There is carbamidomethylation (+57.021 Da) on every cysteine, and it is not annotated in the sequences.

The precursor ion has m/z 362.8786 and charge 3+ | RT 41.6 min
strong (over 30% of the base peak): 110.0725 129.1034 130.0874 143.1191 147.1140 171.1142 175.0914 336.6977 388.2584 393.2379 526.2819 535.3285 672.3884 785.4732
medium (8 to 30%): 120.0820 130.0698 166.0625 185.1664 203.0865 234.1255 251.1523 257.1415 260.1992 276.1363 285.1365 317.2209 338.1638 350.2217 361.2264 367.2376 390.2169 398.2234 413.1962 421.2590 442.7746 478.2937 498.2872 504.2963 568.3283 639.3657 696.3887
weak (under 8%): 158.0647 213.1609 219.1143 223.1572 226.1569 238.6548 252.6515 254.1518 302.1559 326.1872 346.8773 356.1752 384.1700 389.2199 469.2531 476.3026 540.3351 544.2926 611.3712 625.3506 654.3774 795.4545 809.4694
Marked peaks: {"110.07": "imm(H)", "120.08": "imm(F)", "129.10": "y1-18", "130.09": "y1-17", "143.12": "int(AV-28)", "147.11": "y1", "171.11": "int(AV)", "175.09": "a2", "185.17": "int(VI-28)", "203.09": "b2", "213.16": "int(VI)", "219.11": "int(FA)", "223.16": "int(IH-28)", "251.15": "int(IH)", "257.14": "int(HF-28)", "260.20": "y2", "276.14": "int(FAG)", "285.14": "int(HF)", "302.16": "b3", "317.22": "y3", "336.70": "y6(2+)", "350.22": "int(VIH)", "356.18": "int(HFA)", "388.26": "y4", "389.22": "int(FAGL)", "393.24": "y7(2+)", "398.22": "int(IHF)", "413.20": "int(HFAG)", "421.26": "int(AVIH)", "442.77": "y8(2+)", "478.29": "y9(2+)", "535.33": "y5", "672.39": "y6", "785.47": "y7"}
Sequences that fit:
1. MAVIHFAGLK (prob. 99%)
Matched intensity: 78%; Bonds covered: 9 of 9; Species: Homo sapiens; Precursor neutral mass: 1085.614 Da

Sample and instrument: The sample was sourced from Homo sapiens. For these spectra the fragmentation method was HCD.